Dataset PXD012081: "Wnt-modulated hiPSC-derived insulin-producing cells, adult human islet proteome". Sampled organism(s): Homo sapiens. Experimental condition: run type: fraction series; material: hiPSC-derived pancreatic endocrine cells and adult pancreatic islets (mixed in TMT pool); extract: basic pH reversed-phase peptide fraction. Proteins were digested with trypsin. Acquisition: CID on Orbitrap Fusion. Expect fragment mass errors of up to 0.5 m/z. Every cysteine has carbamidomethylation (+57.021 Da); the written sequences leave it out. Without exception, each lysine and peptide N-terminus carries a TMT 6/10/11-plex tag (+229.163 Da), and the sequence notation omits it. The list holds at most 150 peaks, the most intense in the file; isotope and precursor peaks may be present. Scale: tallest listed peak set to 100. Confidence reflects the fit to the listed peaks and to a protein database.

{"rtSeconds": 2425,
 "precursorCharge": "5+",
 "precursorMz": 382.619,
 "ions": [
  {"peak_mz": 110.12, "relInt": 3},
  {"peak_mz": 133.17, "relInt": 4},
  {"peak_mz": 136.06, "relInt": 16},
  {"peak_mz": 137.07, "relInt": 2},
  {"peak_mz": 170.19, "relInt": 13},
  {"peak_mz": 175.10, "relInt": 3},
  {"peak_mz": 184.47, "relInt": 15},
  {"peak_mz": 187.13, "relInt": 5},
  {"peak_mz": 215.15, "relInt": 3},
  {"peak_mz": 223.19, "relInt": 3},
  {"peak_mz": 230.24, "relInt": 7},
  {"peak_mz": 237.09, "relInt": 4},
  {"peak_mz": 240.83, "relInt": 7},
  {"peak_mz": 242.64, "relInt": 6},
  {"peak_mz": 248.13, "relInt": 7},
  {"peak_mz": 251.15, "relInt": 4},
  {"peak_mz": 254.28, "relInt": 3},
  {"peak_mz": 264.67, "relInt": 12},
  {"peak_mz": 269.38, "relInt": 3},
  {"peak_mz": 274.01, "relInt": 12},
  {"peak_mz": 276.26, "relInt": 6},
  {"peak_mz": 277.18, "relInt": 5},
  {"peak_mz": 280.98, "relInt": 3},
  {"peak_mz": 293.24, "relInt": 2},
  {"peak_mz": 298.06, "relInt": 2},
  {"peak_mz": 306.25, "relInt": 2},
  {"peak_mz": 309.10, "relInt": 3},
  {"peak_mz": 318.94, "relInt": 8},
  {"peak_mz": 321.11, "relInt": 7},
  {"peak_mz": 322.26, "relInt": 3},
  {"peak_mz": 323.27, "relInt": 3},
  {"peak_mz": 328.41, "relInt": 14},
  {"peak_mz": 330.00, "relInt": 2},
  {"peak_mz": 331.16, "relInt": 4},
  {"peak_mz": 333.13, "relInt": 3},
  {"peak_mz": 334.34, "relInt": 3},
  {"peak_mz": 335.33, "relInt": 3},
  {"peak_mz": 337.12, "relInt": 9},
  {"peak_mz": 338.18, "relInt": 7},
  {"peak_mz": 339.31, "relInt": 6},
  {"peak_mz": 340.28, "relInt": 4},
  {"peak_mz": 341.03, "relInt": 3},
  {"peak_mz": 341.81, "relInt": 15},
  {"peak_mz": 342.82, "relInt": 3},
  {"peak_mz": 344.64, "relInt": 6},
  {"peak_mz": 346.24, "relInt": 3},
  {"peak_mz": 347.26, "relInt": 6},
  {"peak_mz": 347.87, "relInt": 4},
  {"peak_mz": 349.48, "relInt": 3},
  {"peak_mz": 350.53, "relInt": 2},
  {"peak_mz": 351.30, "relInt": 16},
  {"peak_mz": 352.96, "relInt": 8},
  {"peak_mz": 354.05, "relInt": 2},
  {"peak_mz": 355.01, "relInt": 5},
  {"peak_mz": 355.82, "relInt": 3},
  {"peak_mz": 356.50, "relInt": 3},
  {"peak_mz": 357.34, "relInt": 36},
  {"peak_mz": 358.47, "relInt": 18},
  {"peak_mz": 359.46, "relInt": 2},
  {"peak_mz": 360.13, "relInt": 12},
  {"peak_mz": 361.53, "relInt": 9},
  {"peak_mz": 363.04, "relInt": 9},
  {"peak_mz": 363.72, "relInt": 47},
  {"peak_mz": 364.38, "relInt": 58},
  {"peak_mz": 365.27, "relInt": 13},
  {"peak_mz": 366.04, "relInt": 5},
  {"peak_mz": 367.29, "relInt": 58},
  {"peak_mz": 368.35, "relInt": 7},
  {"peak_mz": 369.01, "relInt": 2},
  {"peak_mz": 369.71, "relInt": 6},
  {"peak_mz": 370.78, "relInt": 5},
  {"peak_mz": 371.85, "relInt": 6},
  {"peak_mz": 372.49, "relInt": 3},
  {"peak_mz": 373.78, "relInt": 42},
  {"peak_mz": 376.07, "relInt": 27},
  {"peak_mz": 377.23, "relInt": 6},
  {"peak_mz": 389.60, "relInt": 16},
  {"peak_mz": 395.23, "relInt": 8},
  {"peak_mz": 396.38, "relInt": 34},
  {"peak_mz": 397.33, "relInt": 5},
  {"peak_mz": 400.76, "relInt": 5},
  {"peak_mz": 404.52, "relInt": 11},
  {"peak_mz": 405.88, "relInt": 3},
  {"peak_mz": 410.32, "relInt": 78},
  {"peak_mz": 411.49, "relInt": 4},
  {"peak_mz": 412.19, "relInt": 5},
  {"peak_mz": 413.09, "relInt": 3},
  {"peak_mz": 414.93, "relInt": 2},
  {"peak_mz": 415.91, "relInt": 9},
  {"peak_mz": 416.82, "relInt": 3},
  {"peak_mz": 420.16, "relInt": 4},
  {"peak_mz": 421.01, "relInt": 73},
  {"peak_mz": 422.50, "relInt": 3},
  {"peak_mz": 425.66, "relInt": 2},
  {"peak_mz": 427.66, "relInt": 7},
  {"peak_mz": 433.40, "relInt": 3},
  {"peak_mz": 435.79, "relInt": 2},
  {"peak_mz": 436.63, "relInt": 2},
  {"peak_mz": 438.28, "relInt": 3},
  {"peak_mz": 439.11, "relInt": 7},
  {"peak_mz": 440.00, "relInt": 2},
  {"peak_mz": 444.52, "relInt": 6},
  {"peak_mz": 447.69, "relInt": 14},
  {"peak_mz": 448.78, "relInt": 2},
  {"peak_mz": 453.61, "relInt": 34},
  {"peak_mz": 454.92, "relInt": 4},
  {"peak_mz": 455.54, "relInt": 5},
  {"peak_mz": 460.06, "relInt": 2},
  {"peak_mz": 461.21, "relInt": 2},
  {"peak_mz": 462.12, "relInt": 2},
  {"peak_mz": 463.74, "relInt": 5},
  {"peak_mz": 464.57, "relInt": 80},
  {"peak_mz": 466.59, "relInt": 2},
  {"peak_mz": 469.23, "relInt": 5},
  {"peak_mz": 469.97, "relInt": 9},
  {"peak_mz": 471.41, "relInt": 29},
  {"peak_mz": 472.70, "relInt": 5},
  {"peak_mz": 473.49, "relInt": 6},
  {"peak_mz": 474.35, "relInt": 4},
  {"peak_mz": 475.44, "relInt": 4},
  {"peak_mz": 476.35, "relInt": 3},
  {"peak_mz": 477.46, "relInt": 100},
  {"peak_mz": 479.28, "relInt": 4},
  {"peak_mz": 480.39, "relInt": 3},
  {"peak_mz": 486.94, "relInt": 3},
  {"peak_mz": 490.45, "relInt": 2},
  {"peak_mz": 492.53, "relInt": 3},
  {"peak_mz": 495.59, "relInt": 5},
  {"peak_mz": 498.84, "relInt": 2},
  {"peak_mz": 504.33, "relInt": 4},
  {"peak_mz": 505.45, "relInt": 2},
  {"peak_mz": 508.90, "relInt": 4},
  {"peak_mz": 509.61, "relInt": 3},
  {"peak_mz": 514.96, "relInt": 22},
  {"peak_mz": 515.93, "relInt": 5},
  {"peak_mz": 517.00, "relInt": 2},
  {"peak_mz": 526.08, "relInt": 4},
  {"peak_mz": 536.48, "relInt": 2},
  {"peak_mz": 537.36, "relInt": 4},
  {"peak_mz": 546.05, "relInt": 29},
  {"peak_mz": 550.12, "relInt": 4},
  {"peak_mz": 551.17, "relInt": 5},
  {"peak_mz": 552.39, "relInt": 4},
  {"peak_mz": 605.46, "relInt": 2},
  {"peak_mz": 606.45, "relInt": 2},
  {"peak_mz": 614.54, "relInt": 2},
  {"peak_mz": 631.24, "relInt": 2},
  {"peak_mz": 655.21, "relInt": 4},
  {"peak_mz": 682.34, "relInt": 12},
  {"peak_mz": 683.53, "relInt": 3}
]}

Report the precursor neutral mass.
Take the m/z, subtract 1.00728, multiply what remains by 5, and you get 1908.059 Da.

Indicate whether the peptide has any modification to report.
No, none to report.

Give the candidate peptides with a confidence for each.
HIAMHYSNPRPK (confidence 99%)

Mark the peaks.
y10^3 at 477.46; y6^2 at 464.57; b5^2 or y8^3 at 410.32; y5^2 at 421.01; b1 at 367.29; y7^3 at 364.38; y4^2 at 363.72; b7^3 at 357.34; y9^3 at 453.61; y7^2 at 546.05; y1 at 376.07; immonium Y at 136.06; b4^2 at 341.81; b6^3 at 328.41; b4 at 682.34; b1 isotope at 368.35; y1 isotope at 377.23; b4 isotope at 683.53